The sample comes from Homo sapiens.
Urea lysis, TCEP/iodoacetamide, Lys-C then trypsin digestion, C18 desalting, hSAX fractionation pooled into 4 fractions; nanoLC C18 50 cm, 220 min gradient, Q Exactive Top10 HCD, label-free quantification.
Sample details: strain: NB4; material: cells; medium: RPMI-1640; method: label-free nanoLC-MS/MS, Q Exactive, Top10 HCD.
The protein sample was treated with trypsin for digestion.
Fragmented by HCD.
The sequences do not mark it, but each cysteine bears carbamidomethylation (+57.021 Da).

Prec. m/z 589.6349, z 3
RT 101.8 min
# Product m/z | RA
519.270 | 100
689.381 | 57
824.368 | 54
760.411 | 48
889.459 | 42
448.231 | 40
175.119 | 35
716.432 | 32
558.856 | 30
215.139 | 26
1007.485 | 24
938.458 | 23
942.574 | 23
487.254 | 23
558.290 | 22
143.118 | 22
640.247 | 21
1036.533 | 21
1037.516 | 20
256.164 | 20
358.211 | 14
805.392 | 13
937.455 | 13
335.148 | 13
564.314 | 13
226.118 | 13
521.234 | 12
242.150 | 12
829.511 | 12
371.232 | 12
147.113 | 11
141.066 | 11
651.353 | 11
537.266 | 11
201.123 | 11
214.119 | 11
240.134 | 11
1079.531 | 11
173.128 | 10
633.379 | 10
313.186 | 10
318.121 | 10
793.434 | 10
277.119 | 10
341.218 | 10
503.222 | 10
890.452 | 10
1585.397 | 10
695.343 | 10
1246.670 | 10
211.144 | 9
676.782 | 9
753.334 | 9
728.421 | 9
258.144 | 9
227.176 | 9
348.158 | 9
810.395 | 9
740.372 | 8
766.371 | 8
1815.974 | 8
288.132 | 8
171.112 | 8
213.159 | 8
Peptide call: ASFSQPLFQ(deam)AVAAICR
Match confidence: very strong, 99%
PTMs: deamidation on Q9 | Mass error: +0.4 ppm | Cleavages seen: 9 of 15 | From protein: Fermitin family homolog 3 (FERMT3, Q86UX7) | Residues: 114-129 | Protein's organism: Homo sapiens | Measured neutral mass: 1765.883 Da | Stretches of unproven order: A1-Q5, P6-L7, V11-A12
Ions assigned: 141.066 [b2-H2O], 175.119 [y1], 242.150 [int(AVA)], 256.164 [int(AAI)], 288.132 [b3-H2O], 313.186 [int(AVAA)], 318.121 [y2-NH3], 335.148 [y2], 348.158 [int(FQ(deam)A)], 358.211 [int(PLF)], 448.231 [y3], 487.254 [int(PLFQ(deam))], 503.222 [b5-H2O], 519.270 [y4], 521.234 [b5], 558.290 [int(PLFQ(deam)A)], 689.381 [y6], 760.411 [y7], 889.459 [y8], 1007.485 [b9], 1036.533 [y9], 1246.670 [y11]